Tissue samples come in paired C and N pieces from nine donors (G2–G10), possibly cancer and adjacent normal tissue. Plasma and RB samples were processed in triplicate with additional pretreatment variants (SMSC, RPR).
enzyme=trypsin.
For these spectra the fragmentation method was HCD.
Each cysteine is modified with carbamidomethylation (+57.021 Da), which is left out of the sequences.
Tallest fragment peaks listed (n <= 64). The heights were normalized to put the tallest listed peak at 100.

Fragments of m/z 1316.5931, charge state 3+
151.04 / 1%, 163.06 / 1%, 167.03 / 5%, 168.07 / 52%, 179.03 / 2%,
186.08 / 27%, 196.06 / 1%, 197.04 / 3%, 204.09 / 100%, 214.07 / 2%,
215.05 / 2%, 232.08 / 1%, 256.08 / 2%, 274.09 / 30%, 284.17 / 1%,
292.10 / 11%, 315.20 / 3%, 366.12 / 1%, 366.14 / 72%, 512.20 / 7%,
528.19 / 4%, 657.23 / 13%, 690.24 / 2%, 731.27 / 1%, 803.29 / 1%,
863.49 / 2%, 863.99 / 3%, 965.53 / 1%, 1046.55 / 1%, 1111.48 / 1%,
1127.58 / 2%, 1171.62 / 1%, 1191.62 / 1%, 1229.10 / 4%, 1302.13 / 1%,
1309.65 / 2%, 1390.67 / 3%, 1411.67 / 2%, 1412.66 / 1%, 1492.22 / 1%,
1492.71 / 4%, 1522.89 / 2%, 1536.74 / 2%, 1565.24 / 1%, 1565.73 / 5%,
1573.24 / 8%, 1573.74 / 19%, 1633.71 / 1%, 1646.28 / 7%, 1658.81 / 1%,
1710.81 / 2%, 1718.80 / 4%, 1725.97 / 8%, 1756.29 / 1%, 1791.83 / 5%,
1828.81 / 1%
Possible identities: not identified